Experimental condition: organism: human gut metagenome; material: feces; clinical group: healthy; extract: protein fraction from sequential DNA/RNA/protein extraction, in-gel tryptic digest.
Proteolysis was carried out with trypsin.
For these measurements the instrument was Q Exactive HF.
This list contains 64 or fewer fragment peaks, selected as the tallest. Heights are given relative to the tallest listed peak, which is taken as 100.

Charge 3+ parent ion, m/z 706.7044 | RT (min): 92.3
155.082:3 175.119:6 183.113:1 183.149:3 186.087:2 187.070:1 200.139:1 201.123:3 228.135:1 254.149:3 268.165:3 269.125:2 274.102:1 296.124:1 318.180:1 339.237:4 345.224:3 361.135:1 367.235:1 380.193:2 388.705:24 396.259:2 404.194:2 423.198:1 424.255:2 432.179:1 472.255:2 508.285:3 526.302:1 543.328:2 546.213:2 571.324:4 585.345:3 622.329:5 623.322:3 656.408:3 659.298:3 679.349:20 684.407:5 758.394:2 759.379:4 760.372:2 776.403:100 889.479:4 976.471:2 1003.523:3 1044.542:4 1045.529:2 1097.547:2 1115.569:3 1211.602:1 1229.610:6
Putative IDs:
* VGPLGFLSTGDANLPGNYGLR	very high
Elemental formula: C95H148N26O29 | Calculated mass: 2117.0906 Da | Share of listed intensity explained: 88% | Observed mass: 2117.091 Da
Peaks accounted for: 776.40 y7, 388.71 y7 2+, 679.35 y6, 1229.61 b13, 175.12 y1, 684.41 b7, 622.33 y5, 1044.54 b11, 571.32 b6, 889.48 y8, 759.38 y7-NH3, 339.24 a4, 1115.57 b12, 508.29 y4, 254.15 b3, 345.22 y3, 1003.52 y9, 268.17 internal GPL, 656.41 a7, 155.08 internal GP, 201.12 internal LS, 380.19 y7-NH3 2+, 424.26 b5, 186.09 internal AN, 1097.55 b12-H2O, 543.33 a6, 269.13 internal PGN, 396.26 a5, 200.14 internal NL-CO, 318.18 internal LGF, 1211.60 b13-H2O, 361.14 internal STGD, 274.10 internal TGD, 183.11 internal LS-H2O, 367.24 b4, 228.14 internal NL, 187.07 internal DA